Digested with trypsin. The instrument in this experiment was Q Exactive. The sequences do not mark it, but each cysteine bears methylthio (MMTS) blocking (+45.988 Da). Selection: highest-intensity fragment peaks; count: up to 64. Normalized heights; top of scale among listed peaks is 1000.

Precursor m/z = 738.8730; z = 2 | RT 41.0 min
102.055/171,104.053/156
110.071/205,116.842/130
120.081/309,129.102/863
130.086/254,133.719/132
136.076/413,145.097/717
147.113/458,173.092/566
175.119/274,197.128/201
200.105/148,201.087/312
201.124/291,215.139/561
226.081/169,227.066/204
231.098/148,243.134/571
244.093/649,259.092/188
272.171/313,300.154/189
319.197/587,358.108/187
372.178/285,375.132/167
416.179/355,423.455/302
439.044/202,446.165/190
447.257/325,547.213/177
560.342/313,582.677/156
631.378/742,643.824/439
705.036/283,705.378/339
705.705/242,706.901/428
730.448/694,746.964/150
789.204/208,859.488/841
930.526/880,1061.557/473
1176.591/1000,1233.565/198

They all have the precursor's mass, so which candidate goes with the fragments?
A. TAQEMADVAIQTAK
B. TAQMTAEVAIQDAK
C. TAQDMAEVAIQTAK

The answer is TAQDMAEVAIQTAK, option C.

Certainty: 0.99
Labelled peaks: {"y1": 147.11, "y3": 319.20, "y4": 447.26, "y5": 560.34, "y6": 631.38, "y7": 730.45, "y8": 859.49, "y9": 930.53, "y10": 1061.56, "y11": 1176.59, "b2": 173.09, "b4": 416.18, "b5": 547.21, "y1-H2O": 129.10, "y1-NH3": 130.09, "y2-NH3": 201.12, "y12-H2O(2+)": 643.82, "a2": 145.10, "int AQ": 200.11, "int AE": 201.09, "int QD": 244.09, "int AEV": 300.15, "int QDM": 375.13, "imm E": 102.06, "imm M": 104.05}